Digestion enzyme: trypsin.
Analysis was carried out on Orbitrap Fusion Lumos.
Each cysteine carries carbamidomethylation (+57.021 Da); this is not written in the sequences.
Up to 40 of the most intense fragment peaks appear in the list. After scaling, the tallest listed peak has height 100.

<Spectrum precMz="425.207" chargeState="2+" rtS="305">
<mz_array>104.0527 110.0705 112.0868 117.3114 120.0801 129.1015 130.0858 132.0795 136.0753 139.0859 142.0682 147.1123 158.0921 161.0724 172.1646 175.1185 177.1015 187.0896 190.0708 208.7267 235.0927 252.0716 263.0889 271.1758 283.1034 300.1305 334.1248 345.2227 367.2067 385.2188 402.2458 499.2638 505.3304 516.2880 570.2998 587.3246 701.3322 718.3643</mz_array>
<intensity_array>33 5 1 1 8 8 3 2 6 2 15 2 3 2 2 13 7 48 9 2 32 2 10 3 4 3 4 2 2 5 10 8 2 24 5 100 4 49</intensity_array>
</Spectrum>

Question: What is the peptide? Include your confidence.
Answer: MMANGGIR (confident)

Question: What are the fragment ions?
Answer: 104.0527 [imm. M], 112.0868 [imm. R-17], 158.0921 [y1-17], 175.1185 [y1], 235.0927 [a2], 263.0889 [b2], 271.1758 [y2-17], 300.1305 [internal ANGG], 334.1248 [b3], 345.2227 [y3], 385.2188 [y4-17], 402.2458 [y4], 499.2638 [y5-17], 516.2880 [y5], 570.2998 [y6-17], 587.3246 [y6], 701.3322 [y7-17], 718.3643 [y7]

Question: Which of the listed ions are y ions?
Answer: y1, y3, y4, y5, y6 and y7.

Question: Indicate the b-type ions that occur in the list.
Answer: b2 and b3.